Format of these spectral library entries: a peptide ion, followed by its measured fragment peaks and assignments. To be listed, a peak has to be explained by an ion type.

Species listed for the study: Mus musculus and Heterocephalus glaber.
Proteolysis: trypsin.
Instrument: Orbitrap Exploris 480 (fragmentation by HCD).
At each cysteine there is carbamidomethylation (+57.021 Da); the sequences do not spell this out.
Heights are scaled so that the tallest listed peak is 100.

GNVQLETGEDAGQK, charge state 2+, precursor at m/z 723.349
934.4095 | 100 (y_9)
172.0718 | 97 (b_2)
1047.4900 | 87 (y_10)
805.3697 | 77 (y_8)
704.3212 | 52 (y_7)
271.1407 | 47 (b_3)
1158.5358 | 34 (y_11-NH3)
403.2306 | 32 (y_4)
332.1941 | 27 (y_3)
916.4025 | 25 (y_9-H2O)
518.2557 | 24 (y_5)
228.1350 | 22 (internal VQ)
1175.5436 | 20 (y_11)
382.1744 | 15 (b_4-NH3)
399.2013 | 13 (b_4)
495.2584 | 13 (b_5-NH3)
243.1437 | 10 (a_3)
147.1138 | 8 (y_1)
155.0463 | 8 (b_2-NH3)
Match confidence: 99%

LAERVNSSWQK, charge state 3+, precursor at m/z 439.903
602.8077 | 100 (y_10^2)
567.2920 | 40 (y_9^2)
159.0916 | 23 (Imm-W)
129.1023 | 23 (y_1-H2O)
258.1448 | 22 (y_2-NH3)
147.1131 | 22 (y_1)
594.2975 | 19 (y_10-NH3^2)
157.1332 | 17 (a_2)
130.0868 | 14 (y_1-NH3)
185.1294 | 9 (b_2)
275.1730 | 8 (y_2)
558.2820 | 7 (y_9-H2O^2)
548.2849 | 7 (y_4)
502.7720 | 6 (y_8^2)
461.2502 | 5 (y_3)
749.3569 | 5 (y_6)
257.1608 | 5 (y_2-H2O)
Match confidence: 99%

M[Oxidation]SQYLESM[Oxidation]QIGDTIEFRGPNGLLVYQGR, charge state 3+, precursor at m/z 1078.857
996.5192 | 100 (y_18^2)
363.1342 | 74 (b_3)
1202.1259 | 66 (y_22-CH4SO^2)
910.4963 | 61 (y_16^2)
1298.6486 | 59 (y_23^2)
1234.1252 | 56 (y_22^2)
1266.6478 | 51 (y_23-CH4SO^2)
526.1962 | 46 (b_4)
1323.1932 | 44 (y_24-CH4SO^2)
1355.1923 | 36 (y_24^2)
1053.0702 | 35 (y_19^2)
1117.0997 | 30 (y_20^2)
1404.7305 | 28 (y_25-CH4SO^2)
738.9076 | 26 (y_13^2)
1191.1161 | 24 (y_21^2 iso1)
1436.7223 | 21 (y_25^2)
235.0753 | 20 (b_2)
803.4308 | 19 (y_14^2)
1290.1329 | 17 (y_23-NH3^2)
1108.5790 | 16 (y_20-NH3^2)
1190.6161 | 15 (y_21^2)
1289.6478 | 14 (y_23-H2O^2)
345.1237 | 14 (b_3-H2O)
299.1357 | 13 (b_3-CH4SO)
1173.6346 | 12 (y_11)
968.0092 | 12 (y_17^2)
639.2812 | 10 (b_5)
859.9686 | 10 (y_15^2)
523.2603 | 9 (y_4)
621.2750 | 9 (b_5-H2O)
611.2830 | 9 (a_5)
768.3248 | 8 (b_6)
462.1989 | 8 (b_4-CH4SO)
Match confidence: 99%